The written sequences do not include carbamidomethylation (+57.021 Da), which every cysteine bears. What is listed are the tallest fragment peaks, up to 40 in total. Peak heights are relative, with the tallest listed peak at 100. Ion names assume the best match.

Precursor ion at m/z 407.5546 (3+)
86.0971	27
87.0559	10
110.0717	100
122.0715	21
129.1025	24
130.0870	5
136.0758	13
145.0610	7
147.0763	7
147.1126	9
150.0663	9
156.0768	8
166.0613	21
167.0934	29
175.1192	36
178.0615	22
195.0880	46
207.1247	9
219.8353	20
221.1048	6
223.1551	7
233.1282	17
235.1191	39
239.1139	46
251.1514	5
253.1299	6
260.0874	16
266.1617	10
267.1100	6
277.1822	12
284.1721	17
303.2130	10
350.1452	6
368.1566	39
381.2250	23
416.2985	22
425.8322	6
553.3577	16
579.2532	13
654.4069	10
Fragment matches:
175.1192 → y(1)
303.2130 → y(2)
416.2985 → y(3)
553.3577 → y(4)
277.1822 → y(4)^2
654.4069 → y(5)
195.0880 → b(2)
167.0934 → a(2)
145.0610 → int. SG
221.1048 → int. TH-H2O
223.1551 → int. HL-CO
239.1139 → int. TH
251.1514 → int. HL
260.0874 → int. SGD
86.0971 → Imm-L/I
110.0717 → Imm-H
Rank 1: GHSGDLTHLKR (prob. 0.99)
Mods: none | Elemental formula: C51H85N19O16 | Error: -0.2 ppm | Matched intensity: 52% | Cleavages seen: 6 of 10 | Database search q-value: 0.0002 | Source protein: Endoplasmic reticulum transmembrane helix translocase (SPF1, P39986) | Neutral mass: 1219.642 Da | Stretches of unproven order: G1-H2, S3-L6

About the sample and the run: The sample under study is from Saccharomyces cerevisiae. Experimental condition: strain: BY4741; material: anti-HA immunoprecipitate of cell lysate; genotype: rub1 deletion expressing HA-tagged P. falciparum NEDD8; treatment: anti-HA immunoprecipitation; medium: YPD; extract: in-gel tryptic digest. The digest was prepared with trypsin. Instrument: Q Exactive HF; fragmentation: HCD.